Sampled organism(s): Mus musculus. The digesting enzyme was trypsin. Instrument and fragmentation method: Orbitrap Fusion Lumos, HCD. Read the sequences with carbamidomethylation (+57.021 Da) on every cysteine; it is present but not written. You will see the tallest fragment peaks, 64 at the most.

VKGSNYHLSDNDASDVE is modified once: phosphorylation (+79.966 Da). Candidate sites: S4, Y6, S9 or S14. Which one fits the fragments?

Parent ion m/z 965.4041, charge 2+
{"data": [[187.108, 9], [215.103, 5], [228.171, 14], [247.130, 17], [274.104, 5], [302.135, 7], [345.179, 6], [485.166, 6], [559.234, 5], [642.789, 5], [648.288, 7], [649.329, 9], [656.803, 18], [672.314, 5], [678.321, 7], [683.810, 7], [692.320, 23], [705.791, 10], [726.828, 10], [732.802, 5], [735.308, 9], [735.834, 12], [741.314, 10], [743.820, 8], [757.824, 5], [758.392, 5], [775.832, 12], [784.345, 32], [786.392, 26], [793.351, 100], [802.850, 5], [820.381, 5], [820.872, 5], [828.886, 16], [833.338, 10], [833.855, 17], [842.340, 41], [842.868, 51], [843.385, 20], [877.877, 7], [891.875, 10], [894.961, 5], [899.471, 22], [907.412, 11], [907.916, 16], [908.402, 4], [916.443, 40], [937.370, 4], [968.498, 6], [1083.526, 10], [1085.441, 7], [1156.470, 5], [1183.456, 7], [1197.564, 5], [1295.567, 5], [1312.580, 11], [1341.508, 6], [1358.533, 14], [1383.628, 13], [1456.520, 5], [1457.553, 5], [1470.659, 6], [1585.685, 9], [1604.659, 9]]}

Answer: S9 (VKGSNYHLS(ph)DNDASDVE). Compatible with b6 at 649.329, b7 at 786.392 and b8 at 899.471: S9. Not compatible: Y6. Fits S9, not S4: b6 at 649.329, b7 at 786.392 and b8 at 899.471. It is S9, and not S14, that fits b12^2 at 705.791 and b13^2 at 741.314.

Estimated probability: 0.99
Assigned peaks: int DV-CO 187.108, int DV 215.103, b2 228.171, y2 247.130, int DAS 274.104, int SDV 302.135, b6 649.329, b12-H3PO4^2 656.803, b13-H3PO4^2 692.320, b12^2 705.791, b13-NH3^2 732.802, b14-H3PO4^2 735.834, b13^2 741.314, a7 758.392, b7 786.392, b15-H3PO4^2 793.351, b15-H2O^2 833.338, b15^2 842.340, b16^2 891.875, b8 899.471, b9-H3PO4 968.498, b10-H3PO4 1083.526, b11-H3PO4 1197.564, b13-H3PO4 1383.628, b14-H3PO4 1470.659, b15-H3PO4 1585.685, y15-H3PO4 1604.659